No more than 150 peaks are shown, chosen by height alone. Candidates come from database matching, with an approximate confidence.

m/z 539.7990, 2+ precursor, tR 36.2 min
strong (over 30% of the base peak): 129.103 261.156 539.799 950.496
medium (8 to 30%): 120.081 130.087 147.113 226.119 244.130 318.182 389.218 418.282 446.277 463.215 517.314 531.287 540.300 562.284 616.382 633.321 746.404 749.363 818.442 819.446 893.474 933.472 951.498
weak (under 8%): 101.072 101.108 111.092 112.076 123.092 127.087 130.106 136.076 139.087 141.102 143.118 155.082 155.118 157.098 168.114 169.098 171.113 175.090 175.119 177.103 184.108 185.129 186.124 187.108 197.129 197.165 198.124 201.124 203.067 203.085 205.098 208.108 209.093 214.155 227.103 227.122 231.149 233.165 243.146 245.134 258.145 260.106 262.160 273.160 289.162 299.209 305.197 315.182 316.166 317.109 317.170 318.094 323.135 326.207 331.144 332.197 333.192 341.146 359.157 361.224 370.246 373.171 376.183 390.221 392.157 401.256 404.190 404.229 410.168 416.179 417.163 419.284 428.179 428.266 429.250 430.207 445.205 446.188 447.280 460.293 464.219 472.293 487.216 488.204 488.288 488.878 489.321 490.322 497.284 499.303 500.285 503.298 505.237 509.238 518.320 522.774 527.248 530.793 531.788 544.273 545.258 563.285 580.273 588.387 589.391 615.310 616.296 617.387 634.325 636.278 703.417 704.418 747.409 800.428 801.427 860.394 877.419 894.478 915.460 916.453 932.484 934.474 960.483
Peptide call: KGFLAVSDNK [confident, 99%]
Modifications: none | Formula: C48H79N13O15 | Monoisotopic mass: 1077.5819 Da | Mass error: +1.5 ppm | Explained intensity: 80% | Protein: PsbP-like protein 1, chloroplastic (PPL1, P82538) | Protein positions: 79-88 | Measured neutral mass: 1077.583 Da | Residues whose order the peaks leave open: none
What each peak is: 147.113 = y(1), 261.156 = y(2), 376.183 = y(3), 463.215 = y(4), 562.284 = y(5), 633.321 = y(6), 746.404 = y(7), 893.474 = y(8), 950.496 = y(9), 186.124 = b(2), 333.192 = b(3), 446.277 = b(4), 517.314 = b(5), 616.382 = b(6), 703.417 = b(7), 818.442 = b(8), 932.484 = b(9), 129.103 = y(1)-H2O, 130.087 = y(1)-NH3, 243.146 = y(2)-H2O, 244.130 = y(2)-NH3, 359.157 = y(3)-NH3, 445.205 = y(4)-H2O, 446.188 = y(4)-NH3, 544.273 = y(5)-H2O, 545.258 = y(5)-NH3, 615.310 = y(6)-H2O, 616.296 = y(6)-NH3, 933.472 = y(9)-NH3, 168.114 = b(2)-H2O, 169.098 = b(2)-NH3, 315.182 = b(3)-H2O, 316.166 = b(3)-NH3, 428.266 = b(4)-H2O, 429.250 = b(4)-NH3, 499.303 = b(5)-H2O, 500.285 = b(5)-NH3, 800.428 = b(8)-H2O, 915.460 = b(9)-NH3, 101.108 = a(1), 305.197 = a(3), 418.282 = a(4), 489.321 = a(5), 588.387 = a(6), 530.793 = precursor-H2O++, 531.287 = precursor-NH3++, 539.799 = precursor++, 143.118 = int AV-CO, 171.113 = int AV, 177.103 = int GF-CO, 185.129 = int LA, 187.108 = int VS, 203.067 = int SD, 205.098 = int GF, 258.145 = int AVS, 317.109 = int SDN, 318.182 = int GFL, 332.197 = int FLA, 373.171 = int AVSD, 389.218 = int GFLA, 416.179 = int VSDN, 120.081 = Imm-F, 130.106 = y(1)-H2O isotope, 245.134 = y(2)-NH3 isotope, 262.160 = y(2) isotope, 317.170 = b(3)-NH3 isotope, 390.221 = int GFLA isotope, 419.284 = a(4) isotope, 447.280 = b(4) isotope, 464.219 = y(4) isotope, 490.322 = a(5) isotope, 518.320 = b(5) isotope, 531.788 = precursor-NH3++ isotope, 540.300 = precursor++ isotope, 563.285 = y(5) isotope, 589.391 = a(6) isotope, 617.387 = b(6) isotope, 634.325 = y(6) isotope, 704.418 = b(7) isotope, 747.409 = y(7) isotope, 801.427 = b(8)-H2O isotope, 819.446 = b(8) isotope, 894.478 = y(8) isotope, 934.474 = y(9)-NH3 isotope, 951.498 = y(9) isotope

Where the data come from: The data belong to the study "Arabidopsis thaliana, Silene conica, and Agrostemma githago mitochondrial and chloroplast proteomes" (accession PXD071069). Sample conditions: organism: Arabidopsis thaliana; strain: Col-0; material: purified chloroplasts from rosette leaves; time: about 9 weeks after sowing; medium: potting mix, short day (10 h light); extract: PreOmics iST lysis, S-trap tryptic digest. Protease: trypsin. Mass spectrometer Q Exactive HF, fragmentation HCD.